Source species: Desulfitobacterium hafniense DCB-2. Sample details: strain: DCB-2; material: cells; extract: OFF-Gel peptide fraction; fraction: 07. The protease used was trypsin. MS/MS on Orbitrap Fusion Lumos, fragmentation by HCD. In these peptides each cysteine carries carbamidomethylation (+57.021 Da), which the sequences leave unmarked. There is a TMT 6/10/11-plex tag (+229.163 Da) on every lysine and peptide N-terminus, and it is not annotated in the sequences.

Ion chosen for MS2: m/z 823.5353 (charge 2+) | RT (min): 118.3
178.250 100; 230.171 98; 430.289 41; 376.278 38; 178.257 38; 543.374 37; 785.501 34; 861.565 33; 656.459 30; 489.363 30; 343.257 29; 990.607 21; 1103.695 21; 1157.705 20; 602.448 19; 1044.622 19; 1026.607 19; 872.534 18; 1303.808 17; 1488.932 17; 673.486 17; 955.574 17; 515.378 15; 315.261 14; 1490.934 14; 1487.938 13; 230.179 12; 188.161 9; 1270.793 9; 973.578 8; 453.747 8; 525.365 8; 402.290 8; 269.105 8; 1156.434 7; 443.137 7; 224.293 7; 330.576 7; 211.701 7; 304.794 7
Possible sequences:
- LSLLESTALLK - high, 99%
Calculated monoisotopic mass: 1645.0432 Da; Mass error: +7.8 ppm; Explained intensity: 70%; Protein: Helicase (Dhaf_1963, B8FR88); Position in protein: 438-448; Species: Desulfitobacterium hafniense; Neutral mass: 1645.056 Da; Stretches of unproven order: none
Peak identities:
  230.171 whole tag
  430.289 b2
  376.278 y1
  543.374 b3
  785.501 b5
  861.565 y6
  656.459 b4
  489.363 y2
  343.257 b1
  990.607 y7
  1103.695 y8
  1157.705 b9
  602.448 y3
  1044.622 b8
  1026.607 b8-H2O
  872.534 b6
  1303.808 y10
  673.486 y4
  955.574 b7-H2O
  515.378 a3
  315.261 a1
  1270.793 b10
  973.578 b7
  525.365 b3-H2O
  402.290 a2